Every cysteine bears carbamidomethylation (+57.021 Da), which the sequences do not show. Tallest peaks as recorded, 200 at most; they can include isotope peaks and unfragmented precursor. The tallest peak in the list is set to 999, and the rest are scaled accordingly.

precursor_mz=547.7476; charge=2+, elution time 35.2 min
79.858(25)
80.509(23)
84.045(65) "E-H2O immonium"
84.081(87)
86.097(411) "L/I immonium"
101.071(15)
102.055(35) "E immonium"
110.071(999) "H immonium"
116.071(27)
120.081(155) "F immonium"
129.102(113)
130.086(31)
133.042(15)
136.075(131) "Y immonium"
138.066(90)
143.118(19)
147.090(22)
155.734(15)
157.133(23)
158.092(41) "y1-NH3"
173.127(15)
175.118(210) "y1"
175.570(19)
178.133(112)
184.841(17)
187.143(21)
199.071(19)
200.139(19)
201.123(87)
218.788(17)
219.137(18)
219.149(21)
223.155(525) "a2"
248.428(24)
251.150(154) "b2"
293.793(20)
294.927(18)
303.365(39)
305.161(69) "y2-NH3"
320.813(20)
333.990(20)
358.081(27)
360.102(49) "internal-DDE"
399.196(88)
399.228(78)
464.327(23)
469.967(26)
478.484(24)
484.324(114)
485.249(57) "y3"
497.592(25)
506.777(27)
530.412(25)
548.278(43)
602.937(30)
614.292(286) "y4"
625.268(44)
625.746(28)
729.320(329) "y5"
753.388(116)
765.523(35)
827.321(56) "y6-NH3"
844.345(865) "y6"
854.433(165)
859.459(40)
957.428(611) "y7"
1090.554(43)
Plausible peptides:
1. HIDDEYFR (confidence 99%)
Formula: C49H67N13O16
Matched intensity: 71%
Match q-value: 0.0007
Protein match: Large ribosomal subunit protein eL6 (G4VTG3)
Measured neutral mass: 1093.481 Da
Stretches of unproven order: Y6-F7

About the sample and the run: Organism: Schistosoma mansoni. Sample conditions: material: esophageal fragment of adult worm; time: adult, 45 days after mouse infection. Digestion: trypsin. Data were collected on Q Exactive HF.